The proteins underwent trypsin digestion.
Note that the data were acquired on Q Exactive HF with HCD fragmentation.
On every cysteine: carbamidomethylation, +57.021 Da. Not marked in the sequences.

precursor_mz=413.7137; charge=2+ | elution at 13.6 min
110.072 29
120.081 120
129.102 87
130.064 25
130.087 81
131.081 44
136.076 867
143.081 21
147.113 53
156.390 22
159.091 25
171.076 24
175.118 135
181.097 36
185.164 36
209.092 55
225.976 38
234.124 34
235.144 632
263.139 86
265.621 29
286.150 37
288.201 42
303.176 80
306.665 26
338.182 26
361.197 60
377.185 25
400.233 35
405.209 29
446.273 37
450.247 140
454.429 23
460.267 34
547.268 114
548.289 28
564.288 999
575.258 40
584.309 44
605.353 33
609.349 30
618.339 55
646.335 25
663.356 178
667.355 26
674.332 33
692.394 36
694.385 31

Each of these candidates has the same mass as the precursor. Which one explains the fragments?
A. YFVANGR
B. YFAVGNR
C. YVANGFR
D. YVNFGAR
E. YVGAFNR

Choose D, YVNFGAR.

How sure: 0.98
Assignments: 120.081 = imm(F), 136.076 = imm(Y), 175.118 = y1, 235.144 = a2, 263.139 = b2, 286.150 = y3-NH3, 303.176 = y3, 377.185 = b3, 450.247 = y4, 547.268 = y5-NH3, 564.288 = y5, 646.335 = y6-NH3, 663.356 = y6